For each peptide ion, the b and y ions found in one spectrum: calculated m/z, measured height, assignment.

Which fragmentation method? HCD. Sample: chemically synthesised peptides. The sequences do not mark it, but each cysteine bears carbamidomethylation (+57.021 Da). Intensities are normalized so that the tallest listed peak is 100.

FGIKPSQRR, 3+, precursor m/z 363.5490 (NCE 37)
175.119 ... 86 "y1+"
205.097 ... 8 "b2+"
272.168 ... 5 "b5++"
273.659 ... 3 "y4++"
322.185 ... 100 "y5++"
386.233 ... 48 "y6++"
442.775 ... 6 "y7++"
459.279 ... 2 "y3+"
471.286 ... 45 "y8++"
546.311 ... 9 "y4+"
643.363 ... 47 "y5+"
771.458 ... 2 "y6+"

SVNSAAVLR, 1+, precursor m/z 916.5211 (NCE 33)
175.119 ... 100 "y1+"
288.203 ... 12 "y2+"
301.151 ... 13 "b3+"
387.271 ... 9 "y3+"
388.183 ... 11 "b4+"
458.309 ... 11 "y4+"
459.220 ... 24 "b5+"
529.346 ... 12 "y5+"
530.257 ... 48 "b6+"
616.378 ... 12 "y6+"
629.325 ... 22 "b7+"

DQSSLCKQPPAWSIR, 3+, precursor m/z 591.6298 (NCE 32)
175.119 ... 46 "y1+"
244.093 ... 45 "b2+"
288.203 ... 8 "y2+"
331.125 ... 7 "b3+"
365.206 ... 20 "y6++"
375.235 ... 8 "y3+"
413.732 ... 51 "y7++"
561.314 ... 17 "y4+"
632.352 ... 18 "y5+"
721.882 ... 7 "y12++"
729.404 ... 75 "y6+"
765.398 ... 29 "y13++"
826.457 ... 100 "y7+"
947.425 ... 14 "b8+"
954.516 ... 18 "y8+"

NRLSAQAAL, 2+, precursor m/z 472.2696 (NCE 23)
132.102 ... 24 "y1+"
203.139 ... 32 "y2+"
271.151 ... 3 "b2+"
271.656 ... 1 "b5++"
274.176 ... 6 "y3+"
335.685 ... 25 "b6++"
371.204 ... 100 "b7++"
402.235 ... 1 "y4+"
406.722 ... 36 "b8++"
471.267 ... 4 "b4+"
473.272 ... 1 "y5+"
542.305 ... 7 "b5+"
670.363 ... 40 "b6+"
673.388 ... 1 "y7+"
741.400 ... 86 "b7+"
812.437 ... 50 "b8+"

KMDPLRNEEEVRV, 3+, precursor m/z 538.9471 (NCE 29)
118.086 ... 17 "y1+"
260.143 ... 3 "b2+"
274.187 ... 4 "y2+"
373.256 ... 11 "y3+"
375.170 ... 19 "b3+"
437.717 ... 2 "y7++"
492.750 ... 1 "b8++"
502.298 ... 4 "y4+"
515.767 ... 2 "y8++"
557.271 ... 1 "b9++"
572.309 ... 3 "y9++"
620.836 ... 100 "y10++"
631.341 ... 7 "y5+"
678.349 ... 42 "y11++"
743.870 ... 63 "y12++"
749.378 ... 6 "b12++"
874.427 ... 2 "y7+"

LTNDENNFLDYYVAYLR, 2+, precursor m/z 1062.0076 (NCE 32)
175.119 ... 24 "y1+"
215.139 ... 14 "b2+"
288.203 ... 19 "y2+"
444.209 ... 15 "b4+"
451.266 ... 32 "y3+"
522.303 ... 62 "y4+"
573.251 ... 3 "b5+"
621.372 ... 39 "y5+"
784.435 ... 36 "y6+"
947.499 ... 62 "y7+"
1062.526 ... 100 "y8+"
1175.609 ... 83 "y9+"
1322.678 ... 52 "y10+"
1436.721 ... 35 "y11+"
1550.764 ... 32 "y12+"
1679.806 ... 10 "y13+"
1794.833 ... 4 "y14+"

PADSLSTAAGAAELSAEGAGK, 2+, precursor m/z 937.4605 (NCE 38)
147.113 ... 23 "y1+"
169.097 ... 51 "b2+"
204.134 ... 34 "y2+"
275.171 ... 15 "y3+"
284.124 ... 100 "b3+"
332.193 ... 44 "y4+"
371.156 ... 66 "b4+"
461.235 ... 24 "y5+"
484.240 ... 12 "b5+"
532.273 ... 30 "y6+"
571.272 ... 8 "b6+"
619.305 ... 36 "y7+"
672.320 ... 6 "b7+"
732.389 ... 20 "y8+"
861.431 ... 12 "y9+"
932.468 ... 12 "y10+"
1003.505 ... 8 "y11+"
1060.527 ... 18 "y12+"
1131.564 ... 11 "y13+"
1202.601 ... 12 "y14+"
1390.681 ... 12 "y16+"